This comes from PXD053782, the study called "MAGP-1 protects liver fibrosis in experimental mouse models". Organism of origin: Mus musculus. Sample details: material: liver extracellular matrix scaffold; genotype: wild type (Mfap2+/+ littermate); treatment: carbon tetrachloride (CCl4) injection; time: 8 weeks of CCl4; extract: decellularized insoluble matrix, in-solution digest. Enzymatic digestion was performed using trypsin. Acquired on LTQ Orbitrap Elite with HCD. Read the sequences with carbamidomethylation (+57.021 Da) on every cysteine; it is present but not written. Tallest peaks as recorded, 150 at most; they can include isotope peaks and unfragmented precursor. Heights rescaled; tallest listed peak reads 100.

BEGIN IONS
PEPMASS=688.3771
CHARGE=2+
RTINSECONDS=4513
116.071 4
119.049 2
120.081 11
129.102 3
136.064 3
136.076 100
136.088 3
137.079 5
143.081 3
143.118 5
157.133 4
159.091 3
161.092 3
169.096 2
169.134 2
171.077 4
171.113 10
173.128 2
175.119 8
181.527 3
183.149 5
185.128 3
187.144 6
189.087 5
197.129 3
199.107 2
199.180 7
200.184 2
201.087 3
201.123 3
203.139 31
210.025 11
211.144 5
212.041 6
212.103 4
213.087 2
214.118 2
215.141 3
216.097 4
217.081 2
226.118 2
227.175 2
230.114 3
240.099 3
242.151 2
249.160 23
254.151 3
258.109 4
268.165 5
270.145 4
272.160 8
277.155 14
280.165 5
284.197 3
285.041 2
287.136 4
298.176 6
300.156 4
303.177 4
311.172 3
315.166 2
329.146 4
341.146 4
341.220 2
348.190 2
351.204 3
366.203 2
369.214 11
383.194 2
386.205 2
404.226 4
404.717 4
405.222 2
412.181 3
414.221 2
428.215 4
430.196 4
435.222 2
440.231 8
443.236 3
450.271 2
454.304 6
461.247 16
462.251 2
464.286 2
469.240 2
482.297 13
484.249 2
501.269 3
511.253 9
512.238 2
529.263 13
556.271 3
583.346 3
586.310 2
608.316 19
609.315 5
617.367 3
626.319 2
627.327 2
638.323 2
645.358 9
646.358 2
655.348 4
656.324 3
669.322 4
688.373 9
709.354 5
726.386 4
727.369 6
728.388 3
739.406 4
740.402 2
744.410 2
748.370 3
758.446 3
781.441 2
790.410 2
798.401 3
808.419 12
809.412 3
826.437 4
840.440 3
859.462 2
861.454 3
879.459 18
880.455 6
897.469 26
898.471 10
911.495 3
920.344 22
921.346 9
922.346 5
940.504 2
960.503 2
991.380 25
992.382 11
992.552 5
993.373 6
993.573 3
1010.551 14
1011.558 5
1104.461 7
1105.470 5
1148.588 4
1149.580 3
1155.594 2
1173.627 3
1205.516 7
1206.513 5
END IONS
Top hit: VAEQTPLSALYLA, probability 99%
Mods: none | Calculated monoisotopic mass: 1374.7395 Da | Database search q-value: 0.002 | Protein: Aldehyde dehydrogenase X, mitochondrial (Aldh1b1, Q9CZS1) | Neutral mass: 1374.740 Da | Specificity: one end was not made by the enzyme | Residues the ladder does not order: V1-A2, L12-A13
Assigned peaks: 136.076 -> Imm-Y | 137.079 -> Imm-Y+i | 143.118 -> a2 | 171.113 -> b2 | 173.128 -> int. LS-28 | 183.149 -> int. PL-28 | 185.128 -> y2-18 | 199.107 -> int. TP | 201.087 -> int. AE | 201.123 -> int. LS | 203.139 -> y2 | 211.144 -> int. PL | 212.103 -> int. QT-18 | 230.114 -> int. QT | 240.099 -> int. EQ-18 | 249.160 -> int. LY-28 | 258.109 -> int. EQ | 272.160 -> a3 | 277.155 -> int. LY | 280.165 -> int. PLS-18 | 298.176 -> int. PLS | 300.156 -> b3 | 329.146 -> int. AEQ | 348.190 -> y3-18 | 366.203 -> y3 | 369.214 -> int. PLSA | 428.215 -> b4 | 430.196 -> int. AEQT | 435.222 -> int. SALY | 482.297 -> int. PLSAL | 501.269 -> a5 | 511.253 -> b5-18 | 512.238 -> b5-17 | 529.263 -> b5 | 626.319 -> b6 | 645.358 -> int. PLSALY | 646.358 -> int. PLSALY+i | 688.373 -> precursor^2 | 739.406 -> b7 | 808.419 -> b8-18 | 809.412 -> b8-17 | 826.437 -> b8 | 879.459 -> b9-18 | 880.455 -> b9-18+i | 897.469 -> b9 | 898.471 -> b9+i | 992.552 -> b10-18 | 1010.551 -> b10 | 1011.558 -> b10+i | 1155.594 -> b11-18 | 1173.627 -> b11